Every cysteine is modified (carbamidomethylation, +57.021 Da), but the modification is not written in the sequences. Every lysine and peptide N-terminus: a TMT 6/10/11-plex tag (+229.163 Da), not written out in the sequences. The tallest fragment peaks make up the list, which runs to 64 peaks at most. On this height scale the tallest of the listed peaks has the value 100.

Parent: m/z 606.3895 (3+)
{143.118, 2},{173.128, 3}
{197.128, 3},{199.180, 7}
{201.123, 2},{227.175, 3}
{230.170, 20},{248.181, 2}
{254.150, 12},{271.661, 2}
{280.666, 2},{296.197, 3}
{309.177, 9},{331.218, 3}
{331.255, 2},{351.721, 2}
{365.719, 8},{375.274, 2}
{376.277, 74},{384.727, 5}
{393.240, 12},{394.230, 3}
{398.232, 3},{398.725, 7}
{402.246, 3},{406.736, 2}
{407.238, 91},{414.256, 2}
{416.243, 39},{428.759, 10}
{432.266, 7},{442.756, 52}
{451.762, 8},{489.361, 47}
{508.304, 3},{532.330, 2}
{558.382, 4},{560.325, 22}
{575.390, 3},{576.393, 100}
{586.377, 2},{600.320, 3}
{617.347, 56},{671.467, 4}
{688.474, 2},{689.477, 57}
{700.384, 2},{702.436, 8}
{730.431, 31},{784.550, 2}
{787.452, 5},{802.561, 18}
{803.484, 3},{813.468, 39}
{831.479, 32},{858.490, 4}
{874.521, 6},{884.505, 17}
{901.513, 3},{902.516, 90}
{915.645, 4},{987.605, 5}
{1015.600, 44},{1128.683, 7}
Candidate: TTQGLTALLLSLK
Match probability: 0.99
Competing matches: none
Modified residues: only the fixed ones
Molecular formula: C77[13C]8H151N17[15N]2O23
Calculated mass: 1816.1439 Da
Precursor error: +1.5 ppm
Matched intensity: 70%
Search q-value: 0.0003
Source protein: Vacuolar protein sorting-associated protein 45 (Vps45, O08700)
Organism: Rattus norvegicus
Observed mass: 1816.147 Da
Annotation: 173.128 -> internal LS-CO; 199.180 -> internal LL-CO; 201.123 -> internal LS; 227.175 -> internal LL; 230.170 -> intact tag; 331.218 -> b1; 376.277 -> y1; 414.256 -> b2-H2O; 432.266 -> b2; 489.361 -> y2; 532.330 -> a3; 558.382 -> y3-H2O; 560.325 -> b3; 576.393 -> y3; 600.320 -> b4-NH3; 617.347 -> b4; 671.467 -> y4-H2O; 689.477 -> y4; 702.436 -> a5; 730.431 -> b5; 784.550 -> y5-H2O; 802.561 -> y5; 803.484 -> a6; 813.468 -> b6-H2O; 831.479 -> b6; 874.521 -> a7; 884.505 -> b7-H2O; 902.516 -> b7; 915.645 -> y6; 987.605 -> a8; 1015.600 -> b8; 1128.683 -> b9

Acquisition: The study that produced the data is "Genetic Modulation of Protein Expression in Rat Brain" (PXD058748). The biological material was derived from Rattus norvegicus. The sample: material: whole brain. Protease: trypsin. Acquisition: HCD on Orbitrap Fusion.